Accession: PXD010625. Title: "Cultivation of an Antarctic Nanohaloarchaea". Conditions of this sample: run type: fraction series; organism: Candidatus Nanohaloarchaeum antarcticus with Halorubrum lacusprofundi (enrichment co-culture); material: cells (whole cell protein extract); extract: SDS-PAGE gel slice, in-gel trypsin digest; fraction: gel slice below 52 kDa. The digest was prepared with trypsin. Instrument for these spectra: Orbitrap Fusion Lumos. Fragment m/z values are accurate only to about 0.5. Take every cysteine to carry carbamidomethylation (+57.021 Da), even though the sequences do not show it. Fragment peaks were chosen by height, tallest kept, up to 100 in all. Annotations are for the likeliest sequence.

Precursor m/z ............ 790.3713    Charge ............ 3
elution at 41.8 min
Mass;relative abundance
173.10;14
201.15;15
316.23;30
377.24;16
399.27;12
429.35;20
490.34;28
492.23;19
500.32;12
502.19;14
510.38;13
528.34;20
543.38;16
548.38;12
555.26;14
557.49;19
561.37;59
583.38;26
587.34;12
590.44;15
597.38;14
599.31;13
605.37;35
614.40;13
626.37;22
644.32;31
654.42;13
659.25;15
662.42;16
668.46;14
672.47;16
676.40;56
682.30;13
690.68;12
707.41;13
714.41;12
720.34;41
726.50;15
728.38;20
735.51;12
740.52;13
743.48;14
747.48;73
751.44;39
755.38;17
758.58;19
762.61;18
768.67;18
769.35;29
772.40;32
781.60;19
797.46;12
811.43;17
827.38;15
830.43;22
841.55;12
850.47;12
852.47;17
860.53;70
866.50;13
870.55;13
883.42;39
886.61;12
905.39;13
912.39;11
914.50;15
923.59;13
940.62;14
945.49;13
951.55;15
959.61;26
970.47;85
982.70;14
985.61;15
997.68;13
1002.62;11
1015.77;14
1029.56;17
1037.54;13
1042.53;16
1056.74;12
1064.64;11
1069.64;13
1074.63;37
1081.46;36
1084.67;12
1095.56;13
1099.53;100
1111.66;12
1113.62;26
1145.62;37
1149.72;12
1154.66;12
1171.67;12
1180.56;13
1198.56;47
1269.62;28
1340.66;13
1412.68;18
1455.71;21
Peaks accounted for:
m/z 201.15: b2
m/z 316.23: b3
m/z 377.24: y3
m/z 429.35: b4
m/z 492.23: y4
m/z 500.32: a5
m/z 510.38: b5-H2O
m/z 528.34: b5
m/z 587.34: y5-H2O
m/z 599.31: b6
m/z 605.37: y5
m/z 720.34: y6
m/z 728.38: y13++ or b7
m/z 797.46: b8-H2O
m/z 883.42: y7
m/z 914.50: b9
m/z 970.47: y8
m/z 1029.56: b10
m/z 1081.46: y9-H2O
m/z 1099.53: y9
m/z 1171.67: b12
m/z 1180.56: y10-H2O
m/z 1198.56: y10
m/z 1269.62: y11
m/z 1340.66: y12
m/z 1455.71: y13
Interpretation: SLDLVAESVDAAVESYDLDSDR - firm, 99%
Elemental formula: C99H157N25O42; Intensity explained: 33%